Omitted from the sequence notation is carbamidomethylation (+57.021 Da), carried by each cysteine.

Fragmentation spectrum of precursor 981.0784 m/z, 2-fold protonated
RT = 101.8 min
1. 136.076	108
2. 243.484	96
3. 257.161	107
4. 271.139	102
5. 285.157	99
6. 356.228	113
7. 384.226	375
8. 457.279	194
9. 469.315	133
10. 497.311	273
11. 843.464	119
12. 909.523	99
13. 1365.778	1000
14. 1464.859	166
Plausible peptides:
* VLGGGIVPGAAILLSGEPGVGK 0.60
Annotation:
m/z 285.157: int(LGGG)
m/z 356.228: a5
m/z 384.226: b5
m/z 457.279: y5
m/z 469.315: a6
m/z 497.311: b6
m/z 843.464: y9
m/z 1365.778: y15
m/z 1464.859: y16

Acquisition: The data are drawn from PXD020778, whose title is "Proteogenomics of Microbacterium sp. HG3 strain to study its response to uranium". The sample comes from Microbacterium sp. The digestion used trypsin. The mass spectrometer was Q Exactive HF.